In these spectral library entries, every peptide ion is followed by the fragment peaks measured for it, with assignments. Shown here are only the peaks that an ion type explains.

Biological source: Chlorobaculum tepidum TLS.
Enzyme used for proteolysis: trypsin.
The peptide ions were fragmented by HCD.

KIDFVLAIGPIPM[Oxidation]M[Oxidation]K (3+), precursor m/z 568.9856
mz = 183.15, h = 24, ann = int PI-CO
mz = 185.13, h = 5, ann = int LA
mz = 211.14, h = 9, ann = int PI
mz = 245.10, h = 6, ann = int PM[Oxidation]
mz = 268.17, h = 5, ann = int IGP
mz = 294.15, h = 9, ann = y2
mz = 362.17, h = 5, ann = int DFV
mz = 374.69, h = 7, ann = y6++
mz = 474.24, h = 59, ann = y4-CH4SO
mz = 538.24, h = 100, ann = y4
mz = 575.36, h = 7, ann = b11-H2O++
mz = 603.35, h = 23, ann = b5
mz = 684.37, h = 12, ann = y6-CH4SO
mz = 688.44, h = 5, ann = a6
mz = 716.43, h = 21, ann = b6
mz = 741.39, h = 16, ann = y7-CH4SO
mz = 748.37, h = 16, ann = y6
mz = 759.47, h = 10, ann = a7
mz = 787.47, h = 60, ann = b7
mz = 805.39, h = 19, ann = y7
mz = 854.48, h = 4, ann = y8-CH4SO
mz = 900.55, h = 8, ann = b8
mz = 957.58, h = 10, ann = b9
Posterior probability: 0.99

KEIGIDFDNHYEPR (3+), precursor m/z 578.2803
mz = 229.12, h = 8, ann = int ID
mz = 240.13, h = 27, ann = b2-H2O
mz = 241.12, h = 8, ann = b2-NH3
mz = 255.14, h = 11, ann = y2-NH3
mz = 258.15, h = 8, ann = b2
mz = 272.17, h = 100, ann = y2
mz = 286.14, h = 9, ann = int GID
mz = 351.17, h = 14, ann = y5++
mz = 399.23, h = 6, ann = int IGID
mz = 401.21, h = 11, ann = y3
mz = 408.19, h = 10, ann = y6++
mz = 564.28, h = 33, ann = y4
mz = 673.29, h = 7, ann = y11-NH3++
mz = 681.81, h = 10, ann = y11++
mz = 701.34, h = 12, ann = y5
mz = 738.35, h = 15, ann = y12++
mz = 738.85, h = 15, ann = y12++ isotope
mz = 815.38, h = 18, ann = y6
mz = 930.41, h = 16, ann = y7
mz = 1077.47, h = 12, ann = y8
mz = 1192.50, h = 20, ann = y9
Posterior probability: 0.99